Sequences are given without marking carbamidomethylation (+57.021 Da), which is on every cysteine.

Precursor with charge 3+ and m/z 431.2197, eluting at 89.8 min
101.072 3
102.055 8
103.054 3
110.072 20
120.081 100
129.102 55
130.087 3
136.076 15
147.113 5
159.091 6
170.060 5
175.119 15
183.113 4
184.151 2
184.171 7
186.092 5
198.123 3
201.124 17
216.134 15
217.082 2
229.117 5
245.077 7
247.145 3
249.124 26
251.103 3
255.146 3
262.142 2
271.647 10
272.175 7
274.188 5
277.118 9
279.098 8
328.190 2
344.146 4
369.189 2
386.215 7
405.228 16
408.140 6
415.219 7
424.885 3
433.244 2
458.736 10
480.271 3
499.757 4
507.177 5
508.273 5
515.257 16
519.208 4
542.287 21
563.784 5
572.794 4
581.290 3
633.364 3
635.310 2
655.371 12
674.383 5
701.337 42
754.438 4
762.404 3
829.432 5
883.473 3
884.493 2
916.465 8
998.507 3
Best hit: FEVSKWENPR
Probability: 0.99
Competing matches: none
Calculated mass: 1290.6357 Da | Bond coverage: 9 of 9 | Observed mass: 1290.637 Da | Order not fixed by the main ion series: none
Labelled peaks: imm E 102.055 | imm F 120.081 | imm W 159.091 | y1 175.119 | int SK-H2O 198.123 | int EV-CO 201.124 | int SK 216.134 | int EV 229.117 | a2 249.124 | y2-NH3 255.146 | y2 272.175 | b2 277.118 | y3-NH3 369.189 | y3 386.215 | y6++ 415.219 | y7++ 458.736 | y8-NH3++ 499.757 | y8++ 508.273 | y4 515.257 | y9-H2O++ 563.784 | y9++ 572.794 | y5 701.337 | y6 829.432 | y7 916.465 | y8-NH3 998.507
Apparently also in the isolation window: KYDEVLHMVR, 3+, precursor 430.56. Ions: y2 274.188 | y3 405.228 | y4 542.287 | y5 655.371 | y6 754.438

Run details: Taxon: Homo sapiens. The sample: material: high-grade serous ovarian tumour tissue; clinical group: high-grade serous ovarian cancer. Digest: trypsin. Note that fragmentation was by HCD.